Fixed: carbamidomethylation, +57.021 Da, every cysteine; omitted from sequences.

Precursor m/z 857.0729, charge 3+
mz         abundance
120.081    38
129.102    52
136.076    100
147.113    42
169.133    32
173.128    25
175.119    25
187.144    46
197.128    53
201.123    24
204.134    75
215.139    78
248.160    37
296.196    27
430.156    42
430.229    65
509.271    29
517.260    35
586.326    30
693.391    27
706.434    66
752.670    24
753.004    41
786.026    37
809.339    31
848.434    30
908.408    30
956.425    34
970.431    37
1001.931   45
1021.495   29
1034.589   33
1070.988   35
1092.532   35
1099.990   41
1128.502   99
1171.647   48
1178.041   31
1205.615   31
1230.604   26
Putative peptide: ITVGPVGYMPQSAPSMGVELSPEGK with a potassium ion in place of a proton (+37.956 Da); the site is not settled
Assignment confidence: low, 40%
Lower-ranked matches: other - low, 60%
Neutral mass: 2568.197 Da
Peak annotations:
129.102	y1-H2O
136.076	Imm-Y
147.113	y1
173.128	int(TV-CO)
187.144	a2
197.128	b2-H2O
201.123	int(TV)
204.134	y2
215.139	b2
296.196	b3-H2O
430.229	y4
517.260	y5
752.670	y22 3+
753.004	y22 3+ 13C
1001.931	y19 2+
1099.990	y21 2+
1128.502	y22 2+
1178.041	y23 2+
1230.604	b12

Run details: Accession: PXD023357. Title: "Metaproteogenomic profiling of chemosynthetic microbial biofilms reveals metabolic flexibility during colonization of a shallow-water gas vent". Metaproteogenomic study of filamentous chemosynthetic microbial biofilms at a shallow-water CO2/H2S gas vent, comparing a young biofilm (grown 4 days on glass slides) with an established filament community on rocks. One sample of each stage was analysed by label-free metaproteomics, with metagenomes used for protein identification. The sample: organism: microbial mat metagenome (Epsilon- and Gammaproteobacteria); material: filamentous microbial biofilm; setting: shallow-water marine gas vent, about 3 m depth; extract: total protein, Laemmli buffer and urea, in-gel trypsin digest; method: label-free nanoLC-MS/MS, C18, Q Exactive HF, data-dependent acquisition. The peptides result from digestion with trypsin.